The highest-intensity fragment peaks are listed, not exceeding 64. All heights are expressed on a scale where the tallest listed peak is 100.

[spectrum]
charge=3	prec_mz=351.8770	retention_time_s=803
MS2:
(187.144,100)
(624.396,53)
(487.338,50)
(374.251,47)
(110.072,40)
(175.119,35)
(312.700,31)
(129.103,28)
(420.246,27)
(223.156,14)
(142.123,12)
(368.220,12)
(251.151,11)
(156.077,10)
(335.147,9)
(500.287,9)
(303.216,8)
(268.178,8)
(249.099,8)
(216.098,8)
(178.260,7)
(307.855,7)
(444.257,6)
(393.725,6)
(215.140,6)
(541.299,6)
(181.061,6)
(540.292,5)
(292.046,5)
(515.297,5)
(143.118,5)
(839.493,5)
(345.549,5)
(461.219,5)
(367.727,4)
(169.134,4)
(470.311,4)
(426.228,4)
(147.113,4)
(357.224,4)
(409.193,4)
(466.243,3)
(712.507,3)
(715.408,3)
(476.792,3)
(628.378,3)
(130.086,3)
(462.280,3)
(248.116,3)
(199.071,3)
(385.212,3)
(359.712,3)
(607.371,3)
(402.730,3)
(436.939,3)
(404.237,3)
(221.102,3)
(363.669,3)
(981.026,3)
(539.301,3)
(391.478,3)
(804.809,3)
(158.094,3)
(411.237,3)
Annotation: 110.072 imm(H) | 158.094 y1-NH3 | 175.119 y1 | 187.144 a2 | 215.140 b2 | 216.098 internal-SQ | 223.156 internal-HI-CO | 251.151 internal-HI | 303.216 y2 | 312.700 y5^2+ | 357.224 y3-NH3 | 368.220 y6-NH3^2+ | 374.251 y3 | 411.237 y7-H2O^2+ | 420.246 y7^2+ | 466.243 internal-ISQH | 470.311 y4-NH3 | 476.792 y8^2+ | 487.338 y4 | 607.371 y5-NH3 | 624.396 y5 | 839.493 y7
Proposed sequence: TISQHIAKR 0.99
Mods: none
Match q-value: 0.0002
Protein: Globoside alpha-1,3-N-acetylgalactosaminyltransferase 1 (GBGT1, Q8N5D6)
Position in protein: 186-194
Protein's organism: Homo sapiens
Measured neutral mass: 1052.609 Da

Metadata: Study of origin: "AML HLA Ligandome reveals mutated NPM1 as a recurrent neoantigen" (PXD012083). Organism of origin: Homo sapiens. Experimental condition: clinical group: acute myeloid leukemia; extract: HLA-bound peptides (immunoprecipitation). Undigested sample; no protease applied. Frag. method: HCD.